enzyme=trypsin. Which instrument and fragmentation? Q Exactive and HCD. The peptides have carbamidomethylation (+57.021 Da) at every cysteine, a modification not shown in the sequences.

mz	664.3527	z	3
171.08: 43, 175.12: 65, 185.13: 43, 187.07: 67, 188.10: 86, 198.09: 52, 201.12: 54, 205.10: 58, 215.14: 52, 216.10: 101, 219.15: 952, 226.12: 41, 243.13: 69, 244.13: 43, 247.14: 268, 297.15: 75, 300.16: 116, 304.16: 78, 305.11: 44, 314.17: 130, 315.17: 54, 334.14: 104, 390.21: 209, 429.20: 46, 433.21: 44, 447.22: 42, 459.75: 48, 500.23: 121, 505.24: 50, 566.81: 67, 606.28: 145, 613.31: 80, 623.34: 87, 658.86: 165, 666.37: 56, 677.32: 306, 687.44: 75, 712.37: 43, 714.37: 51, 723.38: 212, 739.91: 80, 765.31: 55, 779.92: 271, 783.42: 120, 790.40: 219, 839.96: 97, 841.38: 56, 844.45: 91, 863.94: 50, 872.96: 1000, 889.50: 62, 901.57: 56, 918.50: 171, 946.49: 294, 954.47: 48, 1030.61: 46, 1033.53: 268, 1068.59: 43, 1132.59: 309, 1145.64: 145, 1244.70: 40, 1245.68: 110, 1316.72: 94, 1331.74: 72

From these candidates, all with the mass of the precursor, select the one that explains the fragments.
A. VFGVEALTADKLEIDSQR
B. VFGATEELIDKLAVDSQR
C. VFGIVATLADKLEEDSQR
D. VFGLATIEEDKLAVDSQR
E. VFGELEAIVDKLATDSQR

Candidate E. b and y ions matched: 9 for A, 10 for B, 8 for C, 10 for D and 23 for E.

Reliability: 99%
Peak annotations:
ion	m/z
y1	175.12
y3	390.21
y4	505.24
y5	606.28
y6	677.32
y7	790.40
y8	918.50
y8++	459.75
y9	1033.53
y10	1132.59
y10++	566.81
y11	1245.68
y11++	623.34
y12	1316.72
y12++	658.86
y13++	723.38
y14++	779.92
y15++	844.45
y16++	872.96
y17++	946.49
b2	247.14
b3	304.16
b4	433.21
y13-H2O++	714.37
y16-H2O++	863.94
a2	219.15
int AI	185.13
int GE	187.07
int SQ-CO	188.10
int SQ-H2O	198.09
int FG	205.10
int EL-CO	215.14
int SQ	216.10
int EL	243.13
int DK	244.13
int GEL	300.16
int LEA	314.17
int FGE	334.14
int GELE	429.20
int FGEL	447.22